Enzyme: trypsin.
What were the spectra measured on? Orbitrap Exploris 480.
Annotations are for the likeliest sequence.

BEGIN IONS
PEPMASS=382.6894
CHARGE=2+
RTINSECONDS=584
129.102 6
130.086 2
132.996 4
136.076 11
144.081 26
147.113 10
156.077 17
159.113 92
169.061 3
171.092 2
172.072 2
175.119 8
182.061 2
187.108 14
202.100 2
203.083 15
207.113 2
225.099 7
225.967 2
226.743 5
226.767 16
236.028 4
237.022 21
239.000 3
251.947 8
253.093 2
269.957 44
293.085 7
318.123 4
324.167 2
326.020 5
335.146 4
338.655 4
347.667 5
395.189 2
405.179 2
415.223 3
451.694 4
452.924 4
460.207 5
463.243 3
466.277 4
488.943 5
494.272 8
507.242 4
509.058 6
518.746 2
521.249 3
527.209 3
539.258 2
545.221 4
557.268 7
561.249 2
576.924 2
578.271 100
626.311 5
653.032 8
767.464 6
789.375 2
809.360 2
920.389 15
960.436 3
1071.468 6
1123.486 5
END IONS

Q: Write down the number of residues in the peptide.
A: Length: 7 residues.

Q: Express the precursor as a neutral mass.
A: The calculation (m/z − 1.00728) × 2 returns 763.364 Da.

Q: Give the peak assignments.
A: 175.119 is y1 +R, 335.146 is y2 +C(+57.02), 521.249 is y4 +SV, 578.271 is y5 +G, 187.108 is b2 +SV, 318.123 is y2-NH3, 561.249 is y5-NH3, 159.113 is a2

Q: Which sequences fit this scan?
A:
  SVGSVC(+57.02)R (good)

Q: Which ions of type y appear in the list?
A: y1, y2, y4 and y5.

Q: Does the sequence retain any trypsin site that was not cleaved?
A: The peptide contains none.